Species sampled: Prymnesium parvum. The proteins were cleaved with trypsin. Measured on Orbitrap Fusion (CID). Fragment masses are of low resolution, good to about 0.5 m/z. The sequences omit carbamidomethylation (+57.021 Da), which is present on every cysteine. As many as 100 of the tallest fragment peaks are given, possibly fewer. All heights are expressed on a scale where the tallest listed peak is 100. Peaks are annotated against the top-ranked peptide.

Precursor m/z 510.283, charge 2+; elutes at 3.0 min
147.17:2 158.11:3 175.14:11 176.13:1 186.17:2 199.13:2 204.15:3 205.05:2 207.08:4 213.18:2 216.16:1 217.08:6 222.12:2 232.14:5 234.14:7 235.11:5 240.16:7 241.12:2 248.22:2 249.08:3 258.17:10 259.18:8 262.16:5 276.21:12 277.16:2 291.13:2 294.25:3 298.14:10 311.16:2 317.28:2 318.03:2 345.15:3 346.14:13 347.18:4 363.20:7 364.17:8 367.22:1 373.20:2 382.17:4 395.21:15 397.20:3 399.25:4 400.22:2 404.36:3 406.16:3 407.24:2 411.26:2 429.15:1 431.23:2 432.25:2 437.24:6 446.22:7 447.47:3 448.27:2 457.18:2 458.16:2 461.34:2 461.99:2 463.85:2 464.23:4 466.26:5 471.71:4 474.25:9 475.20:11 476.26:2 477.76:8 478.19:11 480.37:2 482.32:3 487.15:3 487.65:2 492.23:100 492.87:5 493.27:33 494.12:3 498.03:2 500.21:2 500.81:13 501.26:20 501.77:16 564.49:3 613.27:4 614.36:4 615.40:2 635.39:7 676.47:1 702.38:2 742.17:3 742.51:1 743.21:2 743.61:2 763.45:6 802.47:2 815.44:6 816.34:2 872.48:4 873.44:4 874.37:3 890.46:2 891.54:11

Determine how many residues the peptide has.
It contains 9 residues.

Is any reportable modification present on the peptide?
No, none.

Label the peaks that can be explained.
147.17 [y1 +K], 346.14 [y3 +QA], 493.27 [y4 +F], 635.39 [y6 +AA], 763.45 [y7 +Q], 891.54 [y8 +Q], 240.16 [b2-17], 501.26 [parent-18^2+], 494.12 [y4 isotope]

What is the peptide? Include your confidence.
KQQAAFQAK (99%)

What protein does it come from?
Ubiquitin-like modifier-activating enzyme 5 (AB1Y20_000403, A0AB34K9A0), residues 296 to 304.

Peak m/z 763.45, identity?
For m/z 763.45, the assignment is y7: the last 7 residues (QAAFQAK), charge 1+.